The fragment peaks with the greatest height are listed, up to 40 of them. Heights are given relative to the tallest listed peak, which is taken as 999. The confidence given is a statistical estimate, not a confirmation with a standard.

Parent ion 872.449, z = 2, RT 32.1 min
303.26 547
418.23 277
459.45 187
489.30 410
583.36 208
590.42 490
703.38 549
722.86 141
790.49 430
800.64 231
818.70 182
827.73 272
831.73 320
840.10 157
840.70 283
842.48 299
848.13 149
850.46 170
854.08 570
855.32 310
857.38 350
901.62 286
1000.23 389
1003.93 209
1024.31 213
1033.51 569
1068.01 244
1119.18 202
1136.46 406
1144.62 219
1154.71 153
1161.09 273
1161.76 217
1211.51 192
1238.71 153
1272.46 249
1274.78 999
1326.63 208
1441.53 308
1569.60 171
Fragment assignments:
303.26  y(2)+
418.23  y(3)+
489.30  y(4)+
583.36  b(6)+
590.42  y(5)+
703.38  y(6)+
722.86  y(13)++
790.49  y(7)+
901.62  y(8)-NH3+
1033.51  y(9)+
1144.62  y(10)-NH3+
1154.71  b(11)+
1161.76  y(10)+
1238.71  b(12)-NH3+
1274.78  y(11)+
1326.63  b(13)+
1441.53  b(14)+
1569.60  b(15)+
Rank 1: ALDGLLQDQSLTADQR
Probability: 99%
Could also be: none
Elemental formula: C72H122N22O28 | Explained intensity: 52% | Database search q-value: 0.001 | Protein's organism: Trypanosoma brucei | Observed mass: 1742.883 Da | Residues whose order the peaks leave open: A1-D3, G4-L5, D8-Q9

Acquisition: The sample analysed here came from Trypanosoma brucei. The sample: material: cell lysate; treatment: affinity pull-down with TbUMSBP2 bait; extract: high-salt eluate, SDS-PAGE gel band, tryptic digest. Peptides were produced with trypsin as the protease. The spectra come from LTQ Orbitrap, and fragmentation was by CID. Fragment m/z values are accurate only to about 0.5.